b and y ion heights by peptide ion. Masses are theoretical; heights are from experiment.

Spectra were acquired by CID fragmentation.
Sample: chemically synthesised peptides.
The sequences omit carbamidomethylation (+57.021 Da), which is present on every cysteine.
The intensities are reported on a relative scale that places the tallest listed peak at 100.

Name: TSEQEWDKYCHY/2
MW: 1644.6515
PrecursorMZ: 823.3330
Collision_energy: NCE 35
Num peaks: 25
318.130 1 b3
319.140 25 y2
443.182 1 y6(2+)
446.188 7 b4
479.171 14 y3
536.221 2 y7(2+)
575.231 20 b5
584.251 3 b9(2+)
642.234 62 y4
664.772 21 y9(2+)
729.293 24 y10(2+)
732.796 100 b11(2+)
761.310 8 b6
770.329 79 y5
772.809 18 y11(2+)
876.337 32 b7
885.356 27 y6
1004.432 6 b8
1071.435 50 y7
1167.495 17 b9
1200.478 23 y8
1327.526 40 b10
1328.536 19 y9
1457.579 2 y10
1464.585 1 b11

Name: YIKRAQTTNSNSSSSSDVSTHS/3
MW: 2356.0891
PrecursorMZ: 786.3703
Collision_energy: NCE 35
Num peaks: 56
243.109 9 y2
277.155 3 b2
281.179 1 b4(2+)
323.146 1 y6(2+)
344.156 6 y3
380.727 2 b6(2+)
405.250 1 b3
410.178 1 y8(2+)
431.188 21 y4
431.251 21 b7(2+)
453.694 1 y9(2+)
481.775 5 b8(2+)
497.210 1 y10(2+)
530.257 42 y5
538.796 16 b9(2+)
561.351 8 b4
582.312 15 b10(2+)
632.388 13 b5
639.333 52 b11(2+)
641.263 4 y13(2+)
645.284 15 y6
682.849 50 b12(2+)
698.285 5 y14(2+)
726.365 29 b13(2+)
732.316 35 y7
748.808 4 y15(2+)
760.446 38 b6
769.882 23 b14(2+)
799.332 2 y16(2+)
813.398 14 b15(2+)
819.348 41 y8
856.914 6 b16(2+)
861.494 7 b7
863.362 3 y17(2+)
906.380 91 y9
914.427 100 b17(2+)
962.542 7 b8
963.961 41 b18(2+)
976.931 16 y19(2+)
993.412 64 y10
1007.477 14 b19(2+)
1040.978 43 y20(2+)
1058.001 57 b20(2+)
1076.585 10 b9
1080.444 48 y11
1097.520 1 y21(2+)
1126.531 1 b21(2+)
1163.617 3 b10
1194.487 17 y12
1277.660 4 b11
1281.519 9 y13
1364.692 1 b12
1395.562 5 y14
1451.724 1 b13
1496.609 2 y15
1597.657 1 y16

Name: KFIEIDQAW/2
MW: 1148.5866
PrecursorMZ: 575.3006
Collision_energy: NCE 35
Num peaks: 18
205.097 26 y1
276.134 17 y2
276.171 17 b2
316.194 2 b5(2+)
389.255 13 b3
404.193 4 y3
437.737 1 b7(2+)
473.256 6 b8(2+)
518.297 14 b4
519.220 62 y4
631.381 96 b5
632.304 39 y5
746.408 10 b6
761.346 17 y6
874.430 26 y7
874.467 26 b7
945.504 100 b8
1021.499 1 y8

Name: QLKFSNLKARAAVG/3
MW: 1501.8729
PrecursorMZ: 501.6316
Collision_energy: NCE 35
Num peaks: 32
175.108 5 y2
237.145 1 y5(2+)
242.150 50 b2
246.145 2 y3
259.160 3 b4(2+)
272.664 1 y6(2+)
317.182 8 y4
336.711 21 y7(2+)
370.245 14 b3
393.253 27 y8(2+)
416.240 8 b7(2+)
450.275 17 y9(2+)
473.283 40 y5
480.287 22 b8(2+)
493.791 21 y10(2+)
517.313 1 b4
544.320 53 y6
567.325 67 y11(2+)
604.345 15 b5
629.375 5 b11(2+)
631.372 100 y12(2+)
664.893 7 b12(2+)
672.415 24 y7
687.914 7 y13(2+)
714.428 38 b13(2+)
718.388 7 b6
785.499 3 y8
831.472 10 b7
959.567 1 b8
986.574 1 y10
1133.643 1 y11
1186.705 1 b10

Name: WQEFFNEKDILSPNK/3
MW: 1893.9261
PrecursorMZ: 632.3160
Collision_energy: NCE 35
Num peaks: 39
223.124 1 y4(2+)
261.156 1 y2
279.666 1 y5(2+)
315.145 8 b2
336.208 1 y6(2+)
358.208 4 y3
444.188 3 b3
445.241 9 y4
457.769 1 y8(2+)
522.290 1 y9(2+)
555.256 1 b8(2+)
558.325 10 y5
579.312 4 y10(2+)
591.256 2 b4
612.770 2 b9(2+)
652.846 7 y11(2+)
669.312 2 b10(2+)
671.409 3 y6
725.854 1 b11(2+)
726.380 22 y12(2+)
738.325 5 b5
769.370 2 b12(2+)
786.436 5 y7
790.901 100 y13(2+)
817.896 1 b13(2+)
852.367 1 b6
854.931 16 y14(2+)
874.918 3 b14(2+)
914.531 1 y8
981.410 4 b7
1043.573 1 y9
1109.505 1 b8
1157.616 1 y10
1224.532 1 b9
1304.684 1 y11
1337.616 1 b10
1450.700 1 b11
1451.753 1 y12
1537.732 1 b12

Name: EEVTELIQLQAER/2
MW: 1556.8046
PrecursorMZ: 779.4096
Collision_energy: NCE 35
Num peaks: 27
259.092 2 b2
304.162 8 y2
358.161 5 b3
375.199 40 y3
429.246 1 y7(2+)
459.209 2 b4
503.257 56 y4
550.309 1 y9(2+)
588.251 7 b5
600.833 2 y10(2+)
616.341 53 y5
650.367 6 y11(2+)
701.335 25 b6
714.888 1 y12(2+)
744.400 100 y6
814.419 33 b7
857.484 61 y7
942.478 22 b8
970.568 41 y8
1055.562 38 b9
1099.611 14 y9
1183.620 29 b10
1200.658 19 y10
1254.658 11 b11
1299.727 5 y11
1383.700 8 b12
1428.769 1 y12

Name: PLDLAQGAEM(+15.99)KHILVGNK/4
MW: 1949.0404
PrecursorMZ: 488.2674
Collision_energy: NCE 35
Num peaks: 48
147.113 1 y1
209.126 1 y4(2+)
211.144 9 b2
261.156 1 y2
265.668 1 y5(2+)
303.527 1 y8(3+)
318.177 6 y3
322.211 5 y6(2+)
326.171 17 b3
352.539 5 y9(3+)
390.740 3 y7(2+)
395.553 3 y10(3+)
417.246 20 y4
419.232 6 y11(3+)
436.552 10 b12(3+)
438.240 19 y12(3+)
439.255 23 b4
474.247 9 b13(3+)
480.926 10 y13(3+)
504.605 7 y14(3+)
510.292 26 b5
511.941 6 b14(3+)
528.305 12 y9(2+)
530.330 21 y5
542.299 12 y15(3+)
544.964 3 b15(3+)
580.642 100 y16(3+)
585.795 1 b11(2+)
592.826 9 y10(2+)
601.986 9 b17(3+)
618.336 49 y17(3+)
628.345 11 y11(2+)
638.351 5 b6
643.414 4 y6
654.324 11 b12(2+)
656.856 92 y12(2+)
695.372 5 b7
710.866 3 b13(2+)
720.885 9 y13(2+)
756.404 9 y14(2+)
766.409 1 b8
767.408 2 b14(2+)
780.473 2 y7
816.943 1 b15(2+)
845.453 1 b16(2+)
895.452 1 b9
1042.487 1 b10
1170.582 1 b11

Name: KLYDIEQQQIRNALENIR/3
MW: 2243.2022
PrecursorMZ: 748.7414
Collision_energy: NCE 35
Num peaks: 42
242.186 1 b2
266.148 1 y4(2+)
288.203 1 y2
358.208 1 y6(2+)
402.246 3 y3
405.250 1 b3
415.230 1 y7(2+)
445.735 1 b7(2+)
493.281 3 y8(2+)
509.764 1 b8(2+)
520.277 5 b4
531.289 1 y4
549.823 2 y9(2+)
613.852 5 y10(2+)
630.335 1 b10(2+)
633.361 6 b5
644.373 4 y5
677.881 6 y11(2+)
708.386 3 b11(2+)
715.410 4 y6
741.910 4 y12(2+)
762.403 2 b6
765.407 1 b12(2+)
800.926 2 b13(2+)
806.432 27 y13(2+)
829.453 2 y7
857.468 2 b14(2+)
862.974 37 y14(2+)
890.462 1 b7
920.487 33 y15(2+)
921.989 9 b15(2+)
979.010 3 b16(2+)
985.554 1 y8
1002.019 100 y16(2+)
1018.520 1 b8
1035.553 2 b17(2+)
1058.561 69 y17(2+)
1098.638 1 y9
1146.579 1 b9
1226.696 1 y10
1259.663 1 b10
1482.814 1 y12

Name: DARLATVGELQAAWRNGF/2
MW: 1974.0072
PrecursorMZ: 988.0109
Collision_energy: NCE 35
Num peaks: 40
337.151 1 y3
343.172 1 b3
456.257 1 b4
457.241 1 b9(2+)
493.252 1 y4
527.294 1 b5
577.812 1 b11(2+)
596.299 1 y10(2+)
613.330 1 b12(2+)
624.810 1 y11(2+)
628.341 1 b6
674.344 1 y12(2+)
679.331 2 y5
727.410 2 b7
750.368 1 y6
760.386 1 y14(2+)
784.431 1 b8
819.939 3 b15(2+)
821.405 3 y7
876.961 2 b16(2+)
894.979 3 y16(2+)
905.471 3 b17(2+)
913.474 6 b9
930.497 100 y17(2+)
949.464 2 y8
1026.558 1 b10
1062.548 7 y9
1154.616 2 b11
1191.591 1 y10
1225.654 2 b12
1248.612 5 y11
1296.691 3 b13
1347.680 2 y12
1448.728 2 y13
1482.770 1 b14
1519.765 2 y14
1632.849 2 y15
1638.871 1 b15
1752.914 1 b16
1788.950 1 y16

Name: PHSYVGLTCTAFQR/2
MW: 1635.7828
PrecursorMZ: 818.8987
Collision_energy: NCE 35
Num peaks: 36
235.119 16 b2
303.178 2 y2
322.151 5 b3
377.698 1 b7(2+)
428.222 2 b8(2+)
442.208 4 y7(2+)
450.246 9 y3
485.214 13 b4
508.237 1 b9(2+)
521.283 10 y4
527.261 2 y9(2+)
576.795 2 y10(2+)
584.283 27 b5
594.279 3 b11(2+)
622.331 11 y5
641.304 8 b6
658.327 3 y11(2+)
667.814 3 b12(2+)
701.843 3 y12(2+)
731.843 4 b13(2+)
754.388 65 b7
770.372 43 y13(2+)
782.361 23 y6
855.436 8 b8
883.409 41 y7
996.493 19 y8
1015.467 6 b9
1053.515 100 y9
1116.514 4 b10
1152.583 36 y10
1187.551 10 b11
1315.646 31 y11
1334.620 4 b12
1402.678 74 y12
1462.678 6 b13
1539.737 1 y13

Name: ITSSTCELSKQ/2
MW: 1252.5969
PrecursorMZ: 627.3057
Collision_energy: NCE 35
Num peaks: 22
215.139 18 b2
275.171 25 y2
302.171 1 b3
362.203 39 y3
389.203 4 b4
433.208 2 y7(2+)
475.287 31 y4
490.251 6 b5
520.240 34 y9(2+)
554.271 18 b10(2+)
570.764 53 y10(2+)
604.330 25 y5
650.281 3 b6
764.361 32 y6
779.324 13 b7
865.408 26 y7
892.408 24 b8
952.440 22 y8
979.440 19 b9
1039.472 100 y9
1107.535 87 b10
1140.520 12 y10